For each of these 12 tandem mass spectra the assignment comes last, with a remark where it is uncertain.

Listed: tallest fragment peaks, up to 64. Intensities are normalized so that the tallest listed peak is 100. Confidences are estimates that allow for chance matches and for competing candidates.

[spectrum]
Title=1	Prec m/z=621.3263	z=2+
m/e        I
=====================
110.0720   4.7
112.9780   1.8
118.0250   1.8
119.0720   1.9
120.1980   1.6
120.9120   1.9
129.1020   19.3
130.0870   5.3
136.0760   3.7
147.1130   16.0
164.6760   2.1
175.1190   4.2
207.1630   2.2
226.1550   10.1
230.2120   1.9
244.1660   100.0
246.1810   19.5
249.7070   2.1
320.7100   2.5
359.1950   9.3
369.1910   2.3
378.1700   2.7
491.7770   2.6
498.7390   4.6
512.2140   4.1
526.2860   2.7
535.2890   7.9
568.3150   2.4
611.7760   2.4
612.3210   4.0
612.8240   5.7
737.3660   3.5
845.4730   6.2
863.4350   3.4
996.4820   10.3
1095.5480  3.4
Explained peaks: none
Peptide call: not identified

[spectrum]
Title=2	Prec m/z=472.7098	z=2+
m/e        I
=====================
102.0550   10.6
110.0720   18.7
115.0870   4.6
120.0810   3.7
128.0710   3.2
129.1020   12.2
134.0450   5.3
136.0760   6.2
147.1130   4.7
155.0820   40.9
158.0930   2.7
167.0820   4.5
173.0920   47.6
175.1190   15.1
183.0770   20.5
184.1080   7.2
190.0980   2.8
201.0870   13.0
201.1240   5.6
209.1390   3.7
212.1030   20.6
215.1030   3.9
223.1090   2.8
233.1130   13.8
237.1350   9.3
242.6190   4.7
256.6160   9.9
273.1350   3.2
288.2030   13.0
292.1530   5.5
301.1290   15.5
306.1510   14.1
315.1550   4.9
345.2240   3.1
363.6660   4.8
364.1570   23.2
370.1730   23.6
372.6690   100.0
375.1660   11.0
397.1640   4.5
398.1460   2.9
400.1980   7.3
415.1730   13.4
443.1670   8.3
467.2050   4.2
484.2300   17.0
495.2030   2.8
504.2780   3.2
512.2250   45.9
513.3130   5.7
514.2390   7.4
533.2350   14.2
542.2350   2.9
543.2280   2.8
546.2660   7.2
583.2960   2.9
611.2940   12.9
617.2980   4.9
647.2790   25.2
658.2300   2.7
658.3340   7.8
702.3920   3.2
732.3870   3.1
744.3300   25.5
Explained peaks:
  102.0550 a1
  110.0720 H immonium
  134.0450 y1
  136.0760 Y immonium
  173.0920 a2
  183.0770 b2-H2O
  184.1080 int PN-CO
  201.0870 b2
  209.1390 int HV-CO
  212.1030 int PN
  215.1030 y2-H2O
  233.1130 y2
  237.1350 int HV
  273.1350 int YH-CO
  301.1290 int YH
  363.6660 y6-H2O^2
  364.1570 y6-NH3^2
  370.1730 y3
  372.6690 y6^2
  375.1660 int PNY
  400.1980 int YHV
  415.1730 int NYH
  512.2250 int PNYH
  514.2390 int NYHV
  533.2350 y4
  611.2940 int PNYHV
  647.2790 y5
  744.3300 y6
Peptide call: EAPNYHVD - probable
Explained intensity: 68%

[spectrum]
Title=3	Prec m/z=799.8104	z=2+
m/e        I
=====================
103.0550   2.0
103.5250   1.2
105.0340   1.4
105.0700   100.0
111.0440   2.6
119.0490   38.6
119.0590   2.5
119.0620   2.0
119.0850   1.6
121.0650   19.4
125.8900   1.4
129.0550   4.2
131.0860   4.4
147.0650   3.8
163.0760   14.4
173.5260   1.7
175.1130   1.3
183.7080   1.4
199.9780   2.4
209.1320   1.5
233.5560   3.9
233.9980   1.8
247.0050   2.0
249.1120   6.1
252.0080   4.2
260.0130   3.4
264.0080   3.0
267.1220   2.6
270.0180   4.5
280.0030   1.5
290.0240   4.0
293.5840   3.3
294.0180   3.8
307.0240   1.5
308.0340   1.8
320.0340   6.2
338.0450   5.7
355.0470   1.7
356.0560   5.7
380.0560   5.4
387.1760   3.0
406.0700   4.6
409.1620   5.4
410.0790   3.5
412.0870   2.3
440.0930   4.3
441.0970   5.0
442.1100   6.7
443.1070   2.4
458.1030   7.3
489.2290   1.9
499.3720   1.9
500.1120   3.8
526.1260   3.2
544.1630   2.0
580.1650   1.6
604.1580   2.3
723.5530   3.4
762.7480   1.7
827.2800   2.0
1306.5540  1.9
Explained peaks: none
Peptide call: unidentified

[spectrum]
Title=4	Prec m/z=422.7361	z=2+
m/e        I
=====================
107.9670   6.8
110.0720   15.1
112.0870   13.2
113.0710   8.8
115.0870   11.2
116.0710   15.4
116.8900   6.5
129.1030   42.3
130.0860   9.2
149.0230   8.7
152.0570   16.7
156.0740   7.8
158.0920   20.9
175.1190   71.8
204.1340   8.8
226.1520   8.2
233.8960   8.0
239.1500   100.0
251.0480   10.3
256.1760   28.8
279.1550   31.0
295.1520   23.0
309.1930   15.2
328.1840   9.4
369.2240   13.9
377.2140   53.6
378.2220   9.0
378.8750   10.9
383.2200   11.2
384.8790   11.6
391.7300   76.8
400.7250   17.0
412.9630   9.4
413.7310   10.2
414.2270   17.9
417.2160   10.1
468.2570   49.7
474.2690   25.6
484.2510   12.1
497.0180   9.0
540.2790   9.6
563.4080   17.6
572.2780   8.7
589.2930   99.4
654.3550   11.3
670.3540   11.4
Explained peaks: none
Peptide call: unassigned

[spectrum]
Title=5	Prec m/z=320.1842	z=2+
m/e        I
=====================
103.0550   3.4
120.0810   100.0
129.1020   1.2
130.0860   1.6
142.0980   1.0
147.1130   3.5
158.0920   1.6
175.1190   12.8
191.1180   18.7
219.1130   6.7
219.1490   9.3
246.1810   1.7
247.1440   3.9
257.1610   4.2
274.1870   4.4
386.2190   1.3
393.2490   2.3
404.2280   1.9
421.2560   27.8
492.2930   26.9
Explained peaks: none
Peptide call: unidentified

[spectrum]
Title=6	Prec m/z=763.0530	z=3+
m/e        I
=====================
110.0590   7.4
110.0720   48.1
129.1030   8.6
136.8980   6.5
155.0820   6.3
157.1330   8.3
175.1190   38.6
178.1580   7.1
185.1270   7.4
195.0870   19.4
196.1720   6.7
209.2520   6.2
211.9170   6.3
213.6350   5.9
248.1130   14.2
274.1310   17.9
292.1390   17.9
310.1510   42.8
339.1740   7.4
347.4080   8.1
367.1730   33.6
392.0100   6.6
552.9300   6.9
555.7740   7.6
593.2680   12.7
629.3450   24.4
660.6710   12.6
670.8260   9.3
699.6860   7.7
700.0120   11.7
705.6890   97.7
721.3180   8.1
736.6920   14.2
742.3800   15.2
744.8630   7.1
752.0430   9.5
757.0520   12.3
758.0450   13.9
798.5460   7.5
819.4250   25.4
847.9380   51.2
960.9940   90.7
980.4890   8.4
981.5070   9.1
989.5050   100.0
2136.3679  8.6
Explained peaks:
  110.0720 H immonium
  155.0820 b2-H2O
  157.1330 int LA-CO
  175.1190 y1
  185.1270 int LA
  195.0870 int HG
  292.1390 b3-H2O
  310.1510 b3
  367.1730 b4
  593.2680 b6
  629.3450 y11^2
  705.6890 y20^3
  757.0520 prec-H2O^3
  847.9380 y16^2
  960.9940 y18^2
  980.4890 y19-H2O^2
  989.5050 y19^2
Peptide call: ATHGPEGPAPDLATSTRPQLDR - probable
Explained intensity: 69%

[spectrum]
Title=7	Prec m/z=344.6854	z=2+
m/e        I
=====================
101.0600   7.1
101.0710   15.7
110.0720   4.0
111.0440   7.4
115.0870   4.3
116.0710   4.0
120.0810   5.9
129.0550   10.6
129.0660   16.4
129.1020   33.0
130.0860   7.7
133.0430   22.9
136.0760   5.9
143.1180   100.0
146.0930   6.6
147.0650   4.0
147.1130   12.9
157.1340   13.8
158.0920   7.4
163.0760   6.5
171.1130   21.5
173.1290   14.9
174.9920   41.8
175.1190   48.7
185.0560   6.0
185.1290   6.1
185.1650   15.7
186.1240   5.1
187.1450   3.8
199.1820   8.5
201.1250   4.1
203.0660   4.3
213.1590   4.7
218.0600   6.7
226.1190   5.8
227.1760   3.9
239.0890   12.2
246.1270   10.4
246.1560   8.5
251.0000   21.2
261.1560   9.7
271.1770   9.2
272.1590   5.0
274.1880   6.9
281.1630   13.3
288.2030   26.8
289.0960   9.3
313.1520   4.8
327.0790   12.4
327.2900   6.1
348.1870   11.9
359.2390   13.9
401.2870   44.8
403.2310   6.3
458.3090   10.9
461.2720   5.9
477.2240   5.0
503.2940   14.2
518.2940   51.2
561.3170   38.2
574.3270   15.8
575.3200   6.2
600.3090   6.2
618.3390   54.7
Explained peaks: none
Peptide call: no peptide assigned

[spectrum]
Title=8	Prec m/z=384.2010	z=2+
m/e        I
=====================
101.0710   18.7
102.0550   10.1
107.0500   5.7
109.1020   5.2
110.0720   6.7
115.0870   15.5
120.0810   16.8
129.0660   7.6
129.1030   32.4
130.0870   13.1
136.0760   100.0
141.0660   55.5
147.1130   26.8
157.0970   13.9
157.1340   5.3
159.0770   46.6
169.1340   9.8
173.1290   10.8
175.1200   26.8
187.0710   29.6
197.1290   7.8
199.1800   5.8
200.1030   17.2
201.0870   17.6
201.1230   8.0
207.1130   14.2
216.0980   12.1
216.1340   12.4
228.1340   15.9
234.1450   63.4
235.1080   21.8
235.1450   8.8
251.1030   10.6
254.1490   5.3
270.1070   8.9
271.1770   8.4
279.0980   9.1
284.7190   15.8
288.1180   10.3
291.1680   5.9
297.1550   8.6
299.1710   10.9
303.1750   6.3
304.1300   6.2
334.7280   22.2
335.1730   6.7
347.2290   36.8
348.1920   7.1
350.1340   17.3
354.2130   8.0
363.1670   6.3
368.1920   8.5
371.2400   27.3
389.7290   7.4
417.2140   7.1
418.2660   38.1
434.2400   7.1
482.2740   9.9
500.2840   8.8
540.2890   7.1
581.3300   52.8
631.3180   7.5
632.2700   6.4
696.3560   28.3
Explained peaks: none
Peptide call: unknown

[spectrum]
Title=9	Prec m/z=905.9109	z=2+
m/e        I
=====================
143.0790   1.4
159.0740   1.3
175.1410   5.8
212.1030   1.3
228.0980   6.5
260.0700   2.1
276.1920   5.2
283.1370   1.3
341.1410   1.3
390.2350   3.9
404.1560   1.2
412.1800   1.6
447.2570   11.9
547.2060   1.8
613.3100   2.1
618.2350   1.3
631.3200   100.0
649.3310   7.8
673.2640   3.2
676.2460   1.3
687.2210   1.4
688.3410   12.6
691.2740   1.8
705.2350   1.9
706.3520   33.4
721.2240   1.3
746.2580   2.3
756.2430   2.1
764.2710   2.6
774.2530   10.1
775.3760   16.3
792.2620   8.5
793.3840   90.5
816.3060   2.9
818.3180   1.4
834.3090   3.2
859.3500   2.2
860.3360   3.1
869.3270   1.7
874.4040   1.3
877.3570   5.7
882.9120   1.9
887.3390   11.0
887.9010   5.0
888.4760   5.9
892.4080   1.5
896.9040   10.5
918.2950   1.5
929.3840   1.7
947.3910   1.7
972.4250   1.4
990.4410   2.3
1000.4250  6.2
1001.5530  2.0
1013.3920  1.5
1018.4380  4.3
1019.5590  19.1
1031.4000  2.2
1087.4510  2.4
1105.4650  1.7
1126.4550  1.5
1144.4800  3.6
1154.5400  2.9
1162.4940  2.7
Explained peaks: none
Peptide call: not identified

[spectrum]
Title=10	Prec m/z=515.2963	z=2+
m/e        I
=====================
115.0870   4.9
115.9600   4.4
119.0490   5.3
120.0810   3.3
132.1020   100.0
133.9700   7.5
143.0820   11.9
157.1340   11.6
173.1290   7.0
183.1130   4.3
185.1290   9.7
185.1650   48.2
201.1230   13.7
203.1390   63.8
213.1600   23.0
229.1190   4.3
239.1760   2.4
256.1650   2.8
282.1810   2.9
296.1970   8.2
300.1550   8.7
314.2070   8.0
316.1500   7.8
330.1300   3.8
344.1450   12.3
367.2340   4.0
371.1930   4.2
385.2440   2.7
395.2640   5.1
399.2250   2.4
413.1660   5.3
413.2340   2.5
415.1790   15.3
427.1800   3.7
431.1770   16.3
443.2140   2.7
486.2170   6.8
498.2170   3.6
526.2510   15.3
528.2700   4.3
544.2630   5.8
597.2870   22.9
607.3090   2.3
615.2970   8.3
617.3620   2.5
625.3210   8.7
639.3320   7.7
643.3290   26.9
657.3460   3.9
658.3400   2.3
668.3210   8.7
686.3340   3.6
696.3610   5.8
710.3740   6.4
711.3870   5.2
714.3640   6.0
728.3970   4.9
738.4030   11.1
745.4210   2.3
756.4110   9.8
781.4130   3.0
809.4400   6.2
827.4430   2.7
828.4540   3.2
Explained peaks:
  115.0870 int AA-CO
  132.1020 y1
  143.0820 int AA
  173.1290 int VT-CO
  183.1130 int VT-H2O
  185.1290 y2-H2O
  185.1650 a2
  201.1230 int VT
  203.1390 y2
  213.1600 b2
  229.1190 int DL
  256.1650 y3-H2O
  296.1970 b3-H2O
  300.1550 int DLA
  314.2070 b3
  316.1500 int TVD
  330.1300 int VDD
  344.1450 int DDL
  371.1930 int DLAA
  395.2640 b4-H2O
  415.1790 int DDLA
  431.1770 int TVDD
  443.2140 int VDDL
  625.3210 b6-H2O
  643.3290 b6
  738.4030 b7-H2O
  756.4110 b7
  809.4400 b8-H2O
  827.4430 b8
Peptide call: IVTVDDLAAL - probable
Explained intensity: 70%

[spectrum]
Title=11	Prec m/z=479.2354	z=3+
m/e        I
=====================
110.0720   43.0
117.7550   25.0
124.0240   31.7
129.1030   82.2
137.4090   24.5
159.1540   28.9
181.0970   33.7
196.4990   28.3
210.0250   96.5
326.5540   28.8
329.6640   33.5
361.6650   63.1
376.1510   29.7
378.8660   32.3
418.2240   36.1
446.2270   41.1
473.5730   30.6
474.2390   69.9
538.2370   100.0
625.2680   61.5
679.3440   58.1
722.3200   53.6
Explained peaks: none
Peptide call: unknown

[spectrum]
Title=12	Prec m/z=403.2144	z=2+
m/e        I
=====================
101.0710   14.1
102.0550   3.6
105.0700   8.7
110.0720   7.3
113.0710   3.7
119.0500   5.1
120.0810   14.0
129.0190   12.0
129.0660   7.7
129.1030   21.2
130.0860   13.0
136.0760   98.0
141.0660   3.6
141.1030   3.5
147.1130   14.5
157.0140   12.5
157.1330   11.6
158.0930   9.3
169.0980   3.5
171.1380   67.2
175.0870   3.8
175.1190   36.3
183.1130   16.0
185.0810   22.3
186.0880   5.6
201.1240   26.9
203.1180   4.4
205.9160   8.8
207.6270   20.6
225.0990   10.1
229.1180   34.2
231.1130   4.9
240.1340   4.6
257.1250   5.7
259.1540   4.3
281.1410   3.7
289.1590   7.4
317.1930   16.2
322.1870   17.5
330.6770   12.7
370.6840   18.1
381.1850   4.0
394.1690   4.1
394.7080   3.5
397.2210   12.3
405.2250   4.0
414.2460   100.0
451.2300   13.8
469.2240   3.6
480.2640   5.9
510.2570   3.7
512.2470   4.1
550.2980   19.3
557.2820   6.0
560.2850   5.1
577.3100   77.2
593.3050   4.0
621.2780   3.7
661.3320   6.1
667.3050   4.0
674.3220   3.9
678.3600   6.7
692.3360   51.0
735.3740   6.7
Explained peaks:
  136.0760 Y immonium
  141.1030 int PA-CO
  158.0930 y1-NH3
  169.0980 int PA
  175.1190 y1
  201.1240 a2
  207.6270 y4^2
  229.1180 b2
  240.1340 int PAA
  289.1590 y5^2
  317.1930 y3
  397.2210 y4-NH3
  414.2460 y4
  560.2850 y5-NH3
  577.3100 y5
  674.3220 y6-H2O
  692.3360 y6
Peptide call: IDYPAAR - favoured

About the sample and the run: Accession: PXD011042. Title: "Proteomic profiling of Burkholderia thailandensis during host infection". Species in the dataset: Homo sapiens and Burkholderia thailandensis. Protease: trypsin. Source instrument: Q Exactive.